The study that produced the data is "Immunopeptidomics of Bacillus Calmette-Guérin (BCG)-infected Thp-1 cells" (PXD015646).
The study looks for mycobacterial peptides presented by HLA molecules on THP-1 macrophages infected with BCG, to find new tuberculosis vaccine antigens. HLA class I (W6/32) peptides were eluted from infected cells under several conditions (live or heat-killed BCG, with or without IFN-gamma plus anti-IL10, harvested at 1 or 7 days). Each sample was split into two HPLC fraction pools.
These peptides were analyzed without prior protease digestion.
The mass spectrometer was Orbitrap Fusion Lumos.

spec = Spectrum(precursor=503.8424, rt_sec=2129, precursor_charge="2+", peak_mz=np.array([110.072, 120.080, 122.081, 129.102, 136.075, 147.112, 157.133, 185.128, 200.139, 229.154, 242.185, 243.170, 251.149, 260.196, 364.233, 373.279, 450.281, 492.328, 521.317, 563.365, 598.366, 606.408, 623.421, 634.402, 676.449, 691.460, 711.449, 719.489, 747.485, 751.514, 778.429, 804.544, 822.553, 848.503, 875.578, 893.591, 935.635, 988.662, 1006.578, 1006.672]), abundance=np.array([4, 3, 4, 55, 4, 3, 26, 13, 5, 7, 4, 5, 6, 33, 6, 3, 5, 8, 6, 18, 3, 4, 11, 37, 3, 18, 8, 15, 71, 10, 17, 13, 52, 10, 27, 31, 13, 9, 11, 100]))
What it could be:
  ALAKHLIKI: confident
Explained intensity: 68% | Backbone bonds with an ion: 8 of 8 | Order not shown by the fragments: none
Peaks accounted for: 110.072 Imm-H, 157.133 a2, 185.128 b2, 200.139 internal AK, 242.185 y2-H2O, 243.170 y2-NH3, 251.149 internal HL, 260.196 y2, 364.233 internal HLI, 373.279 y3, 450.281 internal LAKH, 492.328 internal KHLI, 521.317 b5, 606.408 a6, 623.421 y5, 634.402 b6, 719.489 a7, 747.485 b7, 751.514 y6, 822.553 y7, 875.578 b8, 935.635 y8, 1006.672 precursor